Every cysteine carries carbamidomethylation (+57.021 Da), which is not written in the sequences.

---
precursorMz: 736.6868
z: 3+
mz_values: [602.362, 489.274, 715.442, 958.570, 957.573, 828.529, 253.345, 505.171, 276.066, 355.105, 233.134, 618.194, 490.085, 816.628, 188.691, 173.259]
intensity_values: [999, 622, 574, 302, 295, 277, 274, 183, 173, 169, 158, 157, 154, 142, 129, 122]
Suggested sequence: NTCEMLQCDVELLLNSLR [0.90]
Theoretical neutral mass: 2207.0385 Da
Precursor error: +0.0 ppm
Bond coverage: 6 of 17
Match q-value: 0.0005
Neutral mass: 2207.039 Da
Explained peaks:
CD internal: 276.066
y4: 489.274
b4: 505.171
y5: 602.362
y6: 715.442
y7: 828.529
y8: 957.573
y8 iso1: 958.570

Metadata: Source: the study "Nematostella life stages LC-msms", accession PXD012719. The sample was taken from Nematostella vectensis. The enzyme used for digestion was trypsin. For these measurements the instrument was Q Exactive. Processing: isotope clusters collapsed and converted to charge 1; other peaks left as measured.